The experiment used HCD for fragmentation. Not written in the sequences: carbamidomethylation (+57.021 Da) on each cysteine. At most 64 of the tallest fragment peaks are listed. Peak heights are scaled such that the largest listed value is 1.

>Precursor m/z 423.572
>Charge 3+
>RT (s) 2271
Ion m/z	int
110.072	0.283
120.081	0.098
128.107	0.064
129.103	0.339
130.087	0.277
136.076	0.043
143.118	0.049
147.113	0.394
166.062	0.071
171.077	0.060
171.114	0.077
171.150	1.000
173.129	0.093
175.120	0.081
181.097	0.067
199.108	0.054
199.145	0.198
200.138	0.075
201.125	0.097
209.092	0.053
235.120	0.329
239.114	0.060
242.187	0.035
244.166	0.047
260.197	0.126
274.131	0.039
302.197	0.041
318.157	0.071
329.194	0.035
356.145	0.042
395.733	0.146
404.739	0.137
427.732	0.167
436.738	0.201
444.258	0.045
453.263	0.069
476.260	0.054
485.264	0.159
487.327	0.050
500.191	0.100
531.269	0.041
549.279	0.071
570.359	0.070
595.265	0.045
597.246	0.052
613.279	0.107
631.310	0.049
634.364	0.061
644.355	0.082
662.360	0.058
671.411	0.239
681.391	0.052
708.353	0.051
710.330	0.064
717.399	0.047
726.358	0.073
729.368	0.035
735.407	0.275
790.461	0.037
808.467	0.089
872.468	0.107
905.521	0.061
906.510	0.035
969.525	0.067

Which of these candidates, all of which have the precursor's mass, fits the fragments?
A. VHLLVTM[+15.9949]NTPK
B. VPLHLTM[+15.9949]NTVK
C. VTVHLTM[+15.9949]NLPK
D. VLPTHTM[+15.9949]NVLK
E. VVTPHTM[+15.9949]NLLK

Result: E, VVTPHTM[+15.9949]NLLK.

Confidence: 0.99
Peak assignments: y1 147.11 | y2 260.20 | y4 487.33 | y4++ 244.17 | y5 634.36 | y6 735.41 | y7 872.47 | y7++ 436.74 | y8 969.53 | y8++ 485.26 | b2 199.15 | y1-H2O 129.10 | y1-NH3 130.09 | y2-H2O 242.19 | y5-CH4SO 570.36 | y6-CH4SO 671.41 | y6-H2O 717.40 | y7-CH4SO 808.47 | y7-CH4SO++ 404.74 | y7-H2O++ 427.73 | y8-CH4SO 905.52 | y8-CH4SO++ 453.26 | y8-H2O++ 476.26 | a2 171.15 | int. TP-CO 171.11 | int. VT-CO 173.13 | int. TP-H2O 181.10 | int. TP 199.11 | int. VT 201.13 | int. PH 235.12 | int. HT 239.11 | int. HTM[+15.9949]N 500.19 | int. PHTM[+15.9949]N 597.25 | int. PHTM[+15.9949]NL 710.33 | imm(H) 110.07